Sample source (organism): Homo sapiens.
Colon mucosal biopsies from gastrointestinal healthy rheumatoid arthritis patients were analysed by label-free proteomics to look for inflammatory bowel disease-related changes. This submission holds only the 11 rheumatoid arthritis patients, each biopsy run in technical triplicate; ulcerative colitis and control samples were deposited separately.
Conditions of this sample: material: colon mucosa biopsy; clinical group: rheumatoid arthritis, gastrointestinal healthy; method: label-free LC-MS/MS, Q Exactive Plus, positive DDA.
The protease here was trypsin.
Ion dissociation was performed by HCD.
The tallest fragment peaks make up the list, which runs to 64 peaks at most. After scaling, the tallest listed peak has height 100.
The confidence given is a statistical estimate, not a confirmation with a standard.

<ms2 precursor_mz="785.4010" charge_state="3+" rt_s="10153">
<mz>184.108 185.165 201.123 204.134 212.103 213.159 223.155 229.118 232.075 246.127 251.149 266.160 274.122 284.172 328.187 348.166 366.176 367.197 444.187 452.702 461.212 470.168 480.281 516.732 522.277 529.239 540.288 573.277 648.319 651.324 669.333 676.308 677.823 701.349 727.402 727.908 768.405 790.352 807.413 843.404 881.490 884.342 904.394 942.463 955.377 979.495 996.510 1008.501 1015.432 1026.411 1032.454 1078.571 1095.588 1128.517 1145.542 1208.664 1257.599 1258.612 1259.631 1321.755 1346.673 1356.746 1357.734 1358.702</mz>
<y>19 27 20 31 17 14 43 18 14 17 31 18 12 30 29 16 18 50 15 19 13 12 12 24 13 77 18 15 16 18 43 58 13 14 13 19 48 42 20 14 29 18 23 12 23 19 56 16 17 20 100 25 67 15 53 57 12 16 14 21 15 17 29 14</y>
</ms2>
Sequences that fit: {"HIDYFNNQIIVDLVEQQHK isolated at M+1": "strong"}
Mods: none
Formula: C106H161N29O32
Intensity explained: 71%
Protein: Unconventional myosin-Id (MYO1D, O94832)
Residues: 432-450
Protein's organism: Homo sapiens
Precursor neutral mass: 2353.181 Da (M+1 peak)
Annotated peaks: 284.17 y2 +HK; 540.29 y4 +QQ; 669.33 y5 +E; 768.41 y6 +V; 881.49 y7 +L; 996.51 y8 +D; 1095.59 y9 +V; 1208.66 y10 +I; 1321.76 y11 +I; 251.15 b2 +HI; 366.18 b3 +D; 529.24 b4 +Y; 676.31 b5 +F; 790.35 b6 +N; 904.39 b7 +N; 452.70 b7++; 1032.45 b8 +Q; 516.73 b8++; 1145.54 b9 +I; 573.28 b9++; 1258.61 b10 +I; 266.16 y2-H2O; 522.28 y4-H2O; 651.32 y5-H2O; 979.50 y8-NH3; 1078.57 y9-NH3; 348.17 b3-H2O; 444.19 b7-NH3++; 1015.43 b8-NH3; 1128.52 b9-NH3; 223.16 a2; 648.32 a5; 185.17 IV-CO internal; 201.12 ID-CO internal; 213.16 IV internal; 229.12 ID internal; 328.19 IVD internal